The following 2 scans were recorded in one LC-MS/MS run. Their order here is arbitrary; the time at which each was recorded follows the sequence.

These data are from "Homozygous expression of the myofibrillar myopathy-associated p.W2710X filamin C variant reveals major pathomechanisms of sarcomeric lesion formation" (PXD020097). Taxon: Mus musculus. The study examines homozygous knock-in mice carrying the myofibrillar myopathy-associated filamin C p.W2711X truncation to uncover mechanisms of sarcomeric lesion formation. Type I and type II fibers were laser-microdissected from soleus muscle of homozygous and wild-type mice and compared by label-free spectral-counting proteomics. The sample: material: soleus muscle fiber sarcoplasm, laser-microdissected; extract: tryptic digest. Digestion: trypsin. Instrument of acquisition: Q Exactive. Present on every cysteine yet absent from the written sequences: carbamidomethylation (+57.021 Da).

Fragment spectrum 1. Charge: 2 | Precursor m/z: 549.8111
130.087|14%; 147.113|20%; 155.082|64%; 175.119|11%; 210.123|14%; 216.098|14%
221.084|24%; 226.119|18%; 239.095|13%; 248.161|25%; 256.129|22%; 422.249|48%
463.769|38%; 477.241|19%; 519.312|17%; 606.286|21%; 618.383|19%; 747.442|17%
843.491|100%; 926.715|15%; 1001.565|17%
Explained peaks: y8 = 843.491; b2 = 155.082; y8++ = 422.249; y9-H2O++ = 463.769; y2 = 248.161; b3 = 256.129; y1 = 147.113; y6 = 618.383; internal PQ = 226.119; y10 = 1001.565; y5 = 519.312; y1-NH3 = 130.087
ID: PGTPQVTAVTK (high)
tR = 31.7 min

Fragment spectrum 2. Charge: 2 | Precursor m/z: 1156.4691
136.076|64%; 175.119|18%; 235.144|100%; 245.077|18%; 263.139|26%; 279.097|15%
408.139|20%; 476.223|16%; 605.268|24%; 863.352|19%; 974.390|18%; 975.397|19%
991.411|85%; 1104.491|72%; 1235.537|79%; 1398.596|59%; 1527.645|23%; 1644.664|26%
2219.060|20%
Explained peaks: a2 = 235.144; y7 = 991.411; y9 = 1235.537; y8 = 1104.491; immonium Y = 136.076; y10 = 1398.596; b2 = 263.139; y4 = 605.268; y11 = 1527.645; internal YDE = 408.139; y6 = 863.352; y7-NH3 isotope = 975.397; y7-NH3 = 974.390; internal DE = 245.077; y1 = 175.119; y3 = 476.223; internal YD = 279.097
ID: YVYDEDEYMIQEEEWDR (high)
tR = 73.5 min